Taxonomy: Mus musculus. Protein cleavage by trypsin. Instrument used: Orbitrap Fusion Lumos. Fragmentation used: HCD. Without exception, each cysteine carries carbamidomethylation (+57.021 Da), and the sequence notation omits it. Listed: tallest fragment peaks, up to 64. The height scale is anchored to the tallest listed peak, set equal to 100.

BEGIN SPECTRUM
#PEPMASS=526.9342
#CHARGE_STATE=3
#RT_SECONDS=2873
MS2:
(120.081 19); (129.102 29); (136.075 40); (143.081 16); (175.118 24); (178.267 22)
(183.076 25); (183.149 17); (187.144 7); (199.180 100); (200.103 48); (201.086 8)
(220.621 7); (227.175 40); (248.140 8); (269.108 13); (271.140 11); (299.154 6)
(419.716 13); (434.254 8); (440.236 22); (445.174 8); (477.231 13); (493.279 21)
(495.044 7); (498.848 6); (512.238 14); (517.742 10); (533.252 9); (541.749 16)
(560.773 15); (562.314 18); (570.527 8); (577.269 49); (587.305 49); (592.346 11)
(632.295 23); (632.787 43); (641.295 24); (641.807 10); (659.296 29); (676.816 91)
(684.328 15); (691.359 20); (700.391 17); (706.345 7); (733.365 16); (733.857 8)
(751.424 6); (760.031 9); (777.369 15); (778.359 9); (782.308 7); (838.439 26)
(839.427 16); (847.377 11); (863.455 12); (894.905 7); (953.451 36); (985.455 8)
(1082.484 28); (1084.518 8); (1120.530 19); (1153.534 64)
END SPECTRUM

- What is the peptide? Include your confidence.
  LLAQAEDFEQMKR, probability 0.99

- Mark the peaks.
  175.118 → y1
434.254 → y3
562.314 → y4
691.359 → y5
838.439 → y6
419.716 → y6^2+
953.451 → y7
477.231 → y7^2+
1082.484 → y8
541.749 → y8^2+
1153.534 → y9
577.269 → y9^2+
641.295 → y10^2+
676.816 → y11^2+
733.365 → y12^2+
227.175 → b2
632.295 → y10-H2O^2+
632.787 → y10-NH3^2+
199.180 → a2
183.076 → internal AE-H2O
200.103 → internal AQ
201.086 → internal AE
271.140 → internal AQA
120.081 → imm(F)
Likely also present: AAPIHEQTLYKEEPCYIFHQR/5 at m/z 526.86, with b2 143.081, y3 440.236, y4 587.305, y5 700.391, y6 863.455, y8 1120.530